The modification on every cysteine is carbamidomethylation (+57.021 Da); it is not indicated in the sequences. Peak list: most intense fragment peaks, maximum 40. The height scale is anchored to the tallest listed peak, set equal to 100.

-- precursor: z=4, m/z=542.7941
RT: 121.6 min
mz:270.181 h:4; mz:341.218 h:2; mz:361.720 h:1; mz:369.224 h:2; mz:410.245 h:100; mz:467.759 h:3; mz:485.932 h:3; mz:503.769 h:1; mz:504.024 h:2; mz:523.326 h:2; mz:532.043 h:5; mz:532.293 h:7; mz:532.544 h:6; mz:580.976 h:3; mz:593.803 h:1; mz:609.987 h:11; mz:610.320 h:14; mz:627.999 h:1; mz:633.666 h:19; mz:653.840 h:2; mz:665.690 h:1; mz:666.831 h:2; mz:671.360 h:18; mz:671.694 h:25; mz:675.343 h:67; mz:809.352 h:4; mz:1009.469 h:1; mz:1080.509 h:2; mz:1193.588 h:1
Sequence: [+43.0058]-ILASLGDRLHDDPPQKPPR
Match confidence: 80%
Measured neutral mass: 2167.147 Da
Fragment matches:
270.181 → b2
341.218 → b3
361.720 → y6^2+
369.224 → y3
410.245 → y7^2+
467.759 → y8^2+
485.932 → y12^3+
503.769 → y18^4+
504.024 → y18^4+ iso1
523.326 → b5-18
580.976 → y15^3+
593.803 → y10^2+
609.987 → y16^3+
610.320 → y16^3+ iso1
633.666 → y17^3+
666.831 → b12-17^2+
671.360 → y18^3+
671.694 → y18^3+ iso1
675.343 → b12^2+

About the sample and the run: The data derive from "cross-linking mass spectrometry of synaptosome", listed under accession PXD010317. The sample under study is from Mus musculus. For digestion, trypsin was used. Mass spectrometer LTQ Orbitrap Elite, fragmentation CID.